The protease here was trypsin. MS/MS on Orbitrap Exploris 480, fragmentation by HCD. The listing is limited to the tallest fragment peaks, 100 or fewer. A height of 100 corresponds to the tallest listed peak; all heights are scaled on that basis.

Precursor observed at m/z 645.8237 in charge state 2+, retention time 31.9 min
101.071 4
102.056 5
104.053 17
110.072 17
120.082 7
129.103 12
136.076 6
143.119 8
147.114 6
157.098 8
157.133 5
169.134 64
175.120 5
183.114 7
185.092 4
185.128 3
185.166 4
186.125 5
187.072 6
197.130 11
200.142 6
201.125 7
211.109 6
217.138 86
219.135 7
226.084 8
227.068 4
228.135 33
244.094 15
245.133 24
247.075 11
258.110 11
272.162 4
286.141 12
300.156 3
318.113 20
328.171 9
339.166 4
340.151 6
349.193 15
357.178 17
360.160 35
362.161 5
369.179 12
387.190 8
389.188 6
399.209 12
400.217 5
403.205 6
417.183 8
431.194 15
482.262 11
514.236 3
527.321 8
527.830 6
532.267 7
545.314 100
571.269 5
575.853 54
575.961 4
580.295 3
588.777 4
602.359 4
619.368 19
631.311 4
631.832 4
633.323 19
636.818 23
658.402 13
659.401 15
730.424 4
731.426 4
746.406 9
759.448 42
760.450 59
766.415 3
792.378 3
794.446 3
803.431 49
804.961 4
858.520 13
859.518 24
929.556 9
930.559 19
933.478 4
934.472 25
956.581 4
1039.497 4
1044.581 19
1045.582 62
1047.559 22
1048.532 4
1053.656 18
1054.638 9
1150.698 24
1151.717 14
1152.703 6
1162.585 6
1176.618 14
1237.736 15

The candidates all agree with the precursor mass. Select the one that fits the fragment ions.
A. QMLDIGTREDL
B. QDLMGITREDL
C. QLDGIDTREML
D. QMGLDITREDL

B, QDLMGITREDL.

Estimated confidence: 99%
Assigned peaks:
101.071,a1
102.056,E immonium
104.053,M immonium
226.084,b2-H2O
227.068,b2-NH3
244.094,b2
339.166,b3-H2O
340.151,b3-NH3
357.178,b3
532.267,y4
571.269,b10-H2O++
633.323,y5
636.818,precursor-H2O++
746.406,y6
803.431,y7
934.472,y8
1047.559,y9
1162.585,y10